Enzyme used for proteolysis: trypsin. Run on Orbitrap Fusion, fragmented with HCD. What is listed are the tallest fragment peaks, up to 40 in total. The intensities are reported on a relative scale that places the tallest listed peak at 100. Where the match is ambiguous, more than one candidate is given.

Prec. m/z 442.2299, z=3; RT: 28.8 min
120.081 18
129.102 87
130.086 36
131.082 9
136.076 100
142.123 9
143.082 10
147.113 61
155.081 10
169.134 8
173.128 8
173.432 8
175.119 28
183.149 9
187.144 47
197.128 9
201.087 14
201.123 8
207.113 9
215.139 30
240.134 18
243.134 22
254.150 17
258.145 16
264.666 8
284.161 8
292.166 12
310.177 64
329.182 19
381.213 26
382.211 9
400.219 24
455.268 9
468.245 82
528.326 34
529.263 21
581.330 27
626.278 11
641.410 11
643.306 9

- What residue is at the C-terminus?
  Residue: lysine (K).

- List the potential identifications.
  KEAAENTLSAYK
P(correct): 0.99
Next best: none

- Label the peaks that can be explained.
  129.102 is y1-H2O | 130.086 is y1-NH3 | 136.076 is imm. Y | 143.082 is internal-AA | 147.113 is y1 | 173.128 is internal-LS-CO | 187.144 is internal-TL-CO | 197.128 is internal-TL-H2O | 201.087 is internal-EA | 201.123 is internal-LS | 215.139 is internal-TL | 240.134 is b2-H2O | 258.145 is b2 | 292.166 is y2-H2O | 310.177 is y2 | 329.182 is b3 | 381.213 is y3 | 382.211 is b4-H2O | 400.219 is b4 | 468.245 is y4 | 529.263 is b5 | 581.330 is y5 | 626.278 is b6-NH3 | 643.306 is b6

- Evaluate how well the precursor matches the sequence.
  Referenced to the computed m/z of 442.2296, the error is +0.6 ppm.